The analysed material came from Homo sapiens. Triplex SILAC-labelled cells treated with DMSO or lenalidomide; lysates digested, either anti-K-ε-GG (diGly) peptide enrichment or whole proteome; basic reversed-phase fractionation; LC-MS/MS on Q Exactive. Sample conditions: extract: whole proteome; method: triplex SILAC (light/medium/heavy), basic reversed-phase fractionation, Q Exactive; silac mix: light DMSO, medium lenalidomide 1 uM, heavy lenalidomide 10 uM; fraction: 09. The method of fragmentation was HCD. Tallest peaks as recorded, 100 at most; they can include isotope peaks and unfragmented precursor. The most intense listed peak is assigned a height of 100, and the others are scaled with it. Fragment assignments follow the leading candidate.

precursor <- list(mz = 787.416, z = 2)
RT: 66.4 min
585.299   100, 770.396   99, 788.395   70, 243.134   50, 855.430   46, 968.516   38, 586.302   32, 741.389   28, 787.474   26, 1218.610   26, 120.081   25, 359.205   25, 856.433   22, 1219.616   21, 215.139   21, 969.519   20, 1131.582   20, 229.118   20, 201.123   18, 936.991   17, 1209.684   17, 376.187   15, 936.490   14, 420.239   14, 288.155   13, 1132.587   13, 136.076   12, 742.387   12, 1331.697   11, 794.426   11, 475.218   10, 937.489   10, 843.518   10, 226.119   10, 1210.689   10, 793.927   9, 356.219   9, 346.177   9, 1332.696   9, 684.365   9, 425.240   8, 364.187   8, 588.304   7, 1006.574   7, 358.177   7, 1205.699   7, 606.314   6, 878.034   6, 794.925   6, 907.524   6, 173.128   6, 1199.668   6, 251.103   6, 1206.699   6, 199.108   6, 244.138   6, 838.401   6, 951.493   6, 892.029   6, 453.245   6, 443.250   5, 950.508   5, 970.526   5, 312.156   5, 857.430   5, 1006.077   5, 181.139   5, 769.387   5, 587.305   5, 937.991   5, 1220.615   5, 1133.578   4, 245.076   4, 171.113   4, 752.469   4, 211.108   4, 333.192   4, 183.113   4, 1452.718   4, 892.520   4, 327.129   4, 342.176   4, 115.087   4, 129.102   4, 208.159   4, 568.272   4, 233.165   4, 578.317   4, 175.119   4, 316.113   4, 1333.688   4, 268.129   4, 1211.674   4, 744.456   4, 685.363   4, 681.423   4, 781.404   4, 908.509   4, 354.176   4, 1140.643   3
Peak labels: 136.076 is imm Y, 173.128 is int. LS-CO, 175.119 is y1, 183.113 is int. LS-H2O, 201.123 is int. LS, 215.139 is a2, 243.134 is b2, 244.138 is b2+i, 251.103 is int. SY, 342.176 is y3-NH3, 346.177 is int. LSY-H2O, 356.219 is b3, 359.205 is y3, 364.187 is int. LSY, 425.240 is b4-H2O, 443.250 is b4, 568.272 is y5-NH3, 578.317 is a5, 585.299 is y5, 586.302 is y5+i, 587.305 is y5+2i, 588.304 is b5-H2O, 606.314 is b5, 684.365 is y6, 685.363 is y6+i, 741.389 is y7, 742.387 is y7+i, 838.401 is y8-NH3, 855.430 is y8, 856.433 is y8+i, 857.430 is y8+2i, 950.508 is y9-H2O, 951.493 is y9-NH3, 968.516 is y9, 969.519 is y9+i, 970.526 is y9+2i, 1131.582 is y10, 1132.587 is y10+i, 1218.610 is y11, 1219.616 is y11+i, 1220.615 is y11+2i, 1331.697 is y12, 1332.696 is y12+i
Likeliest peptide: LELSYLNGVPEPSR
Certainty: near certain, 99%
Monoisotopic mass: 1572.8148 Da
Intensity explained: 53%
Bonds covered: 10 of 13
Species: Homo sapiens
Precursor neutral mass: 1572.817 Da